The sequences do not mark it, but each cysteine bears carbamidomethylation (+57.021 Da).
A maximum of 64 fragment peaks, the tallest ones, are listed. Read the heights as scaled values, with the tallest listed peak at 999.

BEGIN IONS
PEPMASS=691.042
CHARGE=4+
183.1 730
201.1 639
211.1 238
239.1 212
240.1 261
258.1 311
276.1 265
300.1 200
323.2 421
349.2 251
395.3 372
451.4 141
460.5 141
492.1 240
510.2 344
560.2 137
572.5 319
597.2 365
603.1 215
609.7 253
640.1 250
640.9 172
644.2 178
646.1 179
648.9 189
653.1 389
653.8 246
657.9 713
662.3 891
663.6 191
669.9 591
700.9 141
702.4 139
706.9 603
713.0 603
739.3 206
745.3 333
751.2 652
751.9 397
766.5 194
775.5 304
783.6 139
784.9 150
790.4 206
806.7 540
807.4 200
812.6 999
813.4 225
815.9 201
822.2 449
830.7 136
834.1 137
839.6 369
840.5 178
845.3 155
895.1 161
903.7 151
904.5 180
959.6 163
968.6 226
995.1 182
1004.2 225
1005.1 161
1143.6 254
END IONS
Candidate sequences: {"EVS[Phospho]DDEAEEKEDKEEEKEKEEK": 0.99}
Formula: C108H174N27O55P; Calculated monoisotopic mass: 2760.1386 Da; Protein match: Heat shock protein HSP 90-alpha (HSP90AA1, P07900); Location: 229-250; Species: Homo sapiens; Measured neutral mass: 2760.139 Da
Peaks accounted for:
- 276.1: y2 +EK
- 662.3: y5 +EKE
- 790.4: y6 +K
- 460.5: y7 2+ +E
- 775.5: y12 2+
- 839.6: y13 2+ +K
- 560.2: y13 3+
- 603.1: y14 3+ +E
- 968.6: y15 2+ +E
- 646.1: y15 3+
- 1004.2: y16 2+ +A
- 669.9: y16 3+
- 713.0: y17 3+ +E
- 751.2: y18 3+ +D
- 845.3: y20 3+ +S[Phospho]D
- 700.9: b17 3+
- 766.5: y12-H2O 2+
- 959.6: y15-H2O 2+
- 995.1: y16-H2O 2+
- 211.1: b2-H2O
- 201.1: a2

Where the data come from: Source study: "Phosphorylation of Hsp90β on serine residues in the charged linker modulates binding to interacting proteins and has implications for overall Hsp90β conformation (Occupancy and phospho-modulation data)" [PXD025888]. The sample material stems from Homo sapiens. Acquisition was done on Orbitrap Fusion. The fragment scans are low resolution (about ±0.5 m/z).